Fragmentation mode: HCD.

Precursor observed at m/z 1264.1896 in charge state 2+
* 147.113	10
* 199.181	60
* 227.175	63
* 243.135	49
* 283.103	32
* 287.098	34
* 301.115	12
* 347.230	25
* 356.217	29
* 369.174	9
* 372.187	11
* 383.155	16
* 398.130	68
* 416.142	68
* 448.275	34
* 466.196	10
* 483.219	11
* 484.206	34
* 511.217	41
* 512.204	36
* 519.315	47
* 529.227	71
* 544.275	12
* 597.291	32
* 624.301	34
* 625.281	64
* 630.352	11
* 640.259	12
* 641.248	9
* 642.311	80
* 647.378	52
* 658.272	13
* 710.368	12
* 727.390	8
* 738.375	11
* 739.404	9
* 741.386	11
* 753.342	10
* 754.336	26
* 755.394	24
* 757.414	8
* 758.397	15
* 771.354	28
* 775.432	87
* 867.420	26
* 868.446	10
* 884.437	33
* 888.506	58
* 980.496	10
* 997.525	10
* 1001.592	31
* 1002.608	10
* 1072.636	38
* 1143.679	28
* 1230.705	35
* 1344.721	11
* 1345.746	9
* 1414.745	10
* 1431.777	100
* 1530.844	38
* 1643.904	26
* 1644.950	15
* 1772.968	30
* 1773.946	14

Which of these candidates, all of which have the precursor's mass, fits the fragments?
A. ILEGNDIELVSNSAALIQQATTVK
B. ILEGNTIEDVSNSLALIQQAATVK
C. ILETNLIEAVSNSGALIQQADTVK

Candidate A: ILEGNDIELVSNSAALIQQATTVK.

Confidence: 99%
Peak labels:
y1: 147.113
y3: 347.230
y4: 448.275
y5: 519.315
y6: 647.378
y7: 775.432
y8: 888.506
y9: 1001.592
y10: 1072.636
y11: 1143.679
y12: 1230.705
y14: 1431.777
y15: 1530.844
y16: 1643.904
y17: 1772.968
b2: 227.175
b3: 356.217
b6: 642.311
b7: 755.394
b8: 884.437
b9: 997.525
y6-17: 630.352
y7-18: 757.414
y7-17: 758.397
y14-17: 1414.745
b6-18: 624.301
b6-17: 625.281
b7-17: 738.375
b8-17: 867.420
b9-17: 980.496
a2: 199.181
LE internal: 243.135
EGN-18 internal: 283.103
GND internal: 287.098
EGN internal: 301.115
EGND internal: 416.142